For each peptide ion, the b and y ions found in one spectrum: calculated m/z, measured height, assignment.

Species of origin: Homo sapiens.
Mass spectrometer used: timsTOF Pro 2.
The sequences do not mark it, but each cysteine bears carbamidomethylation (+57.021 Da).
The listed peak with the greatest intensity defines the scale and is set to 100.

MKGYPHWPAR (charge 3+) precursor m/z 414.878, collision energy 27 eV
317.164	13	b3
333.677	44	y5^2
343.209	76	y3
382.204	26	y6^2
480.228	11	b4
529.288	100	y4
577.280	13	b5
666.347	19	y5
763.400	46	y6
926.463	8	y7
983.485	20	y8

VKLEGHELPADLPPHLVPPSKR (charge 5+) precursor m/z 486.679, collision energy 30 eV
244.153	89	y4^2
292.679	53	y5^2
397.214	46	b7^2
467.285	62	y8^2
487.299	87	y4
584.352	100	y5
664.378	37	b6
683.420	61	y6
762.438	89	y14^2
793.420	27	b7
796.504	67	y7
933.563	39	y8
1030.616	11	y9
1101.605	75	y20^2
1127.668	60	y10
1189.621	12	b11
1302.705	11	b12

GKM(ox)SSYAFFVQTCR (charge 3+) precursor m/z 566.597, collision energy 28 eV
335.150	90	y2
420.191	31	b4
436.197	44	y3
479.234	10	y7^2
518.234	23	b9^2
564.256	68	y4
567.768	53	b10^2
663.324	100	y5
741.324	72	b7
810.393	33	y6
957.461	18	y7
1028.498	9	y8
1035.460	23	b9

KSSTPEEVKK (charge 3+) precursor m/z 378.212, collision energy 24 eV
275.208	47	y2
365.211	66	y6^2
404.214	100	b4
459.251	27	y8^2
503.319	69	y4
632.361	53	y5
729.414	25	y6